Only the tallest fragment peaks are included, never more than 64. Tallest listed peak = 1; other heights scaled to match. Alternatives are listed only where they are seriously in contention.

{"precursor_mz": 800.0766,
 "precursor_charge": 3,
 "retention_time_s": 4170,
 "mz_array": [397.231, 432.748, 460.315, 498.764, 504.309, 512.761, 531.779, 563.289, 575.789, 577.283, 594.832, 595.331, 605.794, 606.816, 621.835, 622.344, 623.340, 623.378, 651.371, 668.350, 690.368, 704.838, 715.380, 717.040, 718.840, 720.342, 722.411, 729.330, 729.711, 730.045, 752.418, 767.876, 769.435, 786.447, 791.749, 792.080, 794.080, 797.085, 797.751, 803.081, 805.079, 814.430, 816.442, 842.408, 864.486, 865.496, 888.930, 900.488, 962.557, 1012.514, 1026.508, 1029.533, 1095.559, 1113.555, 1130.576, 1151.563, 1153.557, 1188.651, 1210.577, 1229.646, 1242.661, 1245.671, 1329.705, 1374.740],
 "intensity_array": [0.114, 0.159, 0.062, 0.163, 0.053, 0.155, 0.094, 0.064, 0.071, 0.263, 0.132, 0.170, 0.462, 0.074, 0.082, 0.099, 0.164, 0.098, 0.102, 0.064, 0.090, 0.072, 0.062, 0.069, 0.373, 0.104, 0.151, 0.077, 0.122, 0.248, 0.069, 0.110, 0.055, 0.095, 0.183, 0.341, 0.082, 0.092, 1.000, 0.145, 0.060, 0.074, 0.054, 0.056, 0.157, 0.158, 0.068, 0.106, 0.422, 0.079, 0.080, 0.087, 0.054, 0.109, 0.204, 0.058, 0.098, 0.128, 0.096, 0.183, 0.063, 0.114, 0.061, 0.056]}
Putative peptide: no confident match

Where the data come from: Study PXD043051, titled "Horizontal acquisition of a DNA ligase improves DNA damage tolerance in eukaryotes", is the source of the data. The sample comes from Adineta vaga. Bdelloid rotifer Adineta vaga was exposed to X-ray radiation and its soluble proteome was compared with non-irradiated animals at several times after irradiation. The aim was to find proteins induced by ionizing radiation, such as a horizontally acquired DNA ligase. Protein cleavage by trypsin. The instrument in this experiment was timsTOF Pro.